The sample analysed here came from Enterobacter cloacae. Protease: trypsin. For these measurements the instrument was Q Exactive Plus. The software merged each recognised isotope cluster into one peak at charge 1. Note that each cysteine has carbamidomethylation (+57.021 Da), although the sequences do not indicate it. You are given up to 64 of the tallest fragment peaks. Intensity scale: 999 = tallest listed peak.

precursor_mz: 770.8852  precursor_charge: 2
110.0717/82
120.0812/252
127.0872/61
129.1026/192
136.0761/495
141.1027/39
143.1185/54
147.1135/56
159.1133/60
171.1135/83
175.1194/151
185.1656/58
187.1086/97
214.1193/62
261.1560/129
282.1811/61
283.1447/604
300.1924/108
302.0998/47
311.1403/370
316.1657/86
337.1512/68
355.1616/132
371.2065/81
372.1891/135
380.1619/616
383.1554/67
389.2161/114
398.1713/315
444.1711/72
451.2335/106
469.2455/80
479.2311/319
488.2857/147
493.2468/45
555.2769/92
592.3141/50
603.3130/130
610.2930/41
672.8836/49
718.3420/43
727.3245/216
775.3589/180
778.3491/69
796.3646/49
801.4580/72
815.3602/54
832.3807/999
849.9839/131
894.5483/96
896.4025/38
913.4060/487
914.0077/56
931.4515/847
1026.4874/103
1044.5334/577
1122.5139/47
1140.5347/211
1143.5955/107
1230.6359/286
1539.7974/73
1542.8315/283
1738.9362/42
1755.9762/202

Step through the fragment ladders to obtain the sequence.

The precursor's neutral mass is 1539.756 Da, given m/z 770.8852 and charge 2+.

Reading from the C-terminal end, the y series starts at water plus a proton (19.018):
y1 147.1135: +128.0957 = K
y2 261.1560: +114.0425 = N
y3 389.2161: +128.0601 = Q
y4 488.2857: +99.0696 = V
y5 603.3130: +115.0273 = D
y6 718.3420: +115.0290 = D
y7 775.3589: +57.0169 = G
y8 832.3807: +57.0218 = G
y9 931.4515: +99.0708 = V
y10 1044.5334: +113.0819 = L/I
y11 1143.5955: +99.0621 = V
y12 1230.6359: +87.0404 = S
Step from the last y ion to MH+: 310.13 = perhaps F + Y (order unknown)

Beginning at a proton (1.007), read the b ions from the N-terminus:
b2 311.1403: +310.1330 = perhaps F + Y (order unknown)
b3 398.1713: +87.0310 = S

Putting the steps together: [310.1330]SVLVGGDDVQNK. This is not a full sequence. Each L may be isoleucine.

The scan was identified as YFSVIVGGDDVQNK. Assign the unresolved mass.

310.1330 Da is YF, whose residues add up to 310.132.
Total: 1539.757 Da calculated, 1539.756 Da from the precursor.

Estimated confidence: very strong
Interpreted peaks:
ion	m/z
imm F	120.0812
y1-H2O	129.1026
imm Y	136.0761
y1	147.1135
internal SV-CO	159.1133
internal SV	187.1086
internal VGG	214.1193
y2	261.1560
internal SVI-H2O	282.1811
a2	283.1447
internal SVI	300.1924
b2	311.1403
y3-H2O	371.2065
y3-NH3	372.1891
b3-H2O	380.1619
y3	389.2161
b3	398.1713
b4-H2O	479.2311
y4	488.2857
b5-H2O	592.3141
y5	603.3130
y6	718.3420
y7	775.3589
y8-NH3	815.3602
y8	832.3807
y9	931.4515
y10	1044.5334
y11	1143.5955
y12	1230.6359